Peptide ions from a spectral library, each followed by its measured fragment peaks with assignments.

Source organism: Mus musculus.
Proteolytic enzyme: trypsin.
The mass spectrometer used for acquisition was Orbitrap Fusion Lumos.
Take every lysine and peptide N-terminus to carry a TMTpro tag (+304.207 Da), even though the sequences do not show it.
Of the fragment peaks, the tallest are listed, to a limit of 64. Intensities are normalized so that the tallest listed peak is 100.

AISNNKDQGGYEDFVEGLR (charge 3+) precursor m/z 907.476
115.051	4	GG internal
117.591	5	?
120.081	9	immonium F
136.546	6	?
144.393	6	?
149.188	6	?
149.205	20	?
149.225	16	?
151.840	5	?
158.092	13	y1-NH3
162.113	6	?
172.157	6	?
174.918	7	?
175.119	42	y1
178.242	6	?
178.433	6	?
221.567	7	?
230.170	44	?
233.180	18	?
243.339	6	?
245.076	8	ED internal
291.946	7	?
305.214	38	cleaved tag
345.224	39	y3
348.255	11	a1
374.756	9	?
376.251	58	b1
388.289	15	?
418.298	16	?
474.266	9	y4
489.336	20	b2
573.336	9	y5
591.196	7	?
614.779	7	?
676.394	18	b7++
690.413	11	b4
720.403	100	y6
768.933	8	b9++
804.451	9	b5
823.830	7	?
835.431	27	y7
978.256	8	?
1117.043	18	?
1173.590	12	?
1241.583	27	y11
1247.144	9	?
1272.634	12	?
1352.617	30	y12-NH3
1369.635	45	y12
1484.661	9	y13
1485.667	30	?
1807.223	9	?
2000.999	12	b13
2547.273	12	?
2560.271	26	?
2566.298	59	?
Conf.: 0.99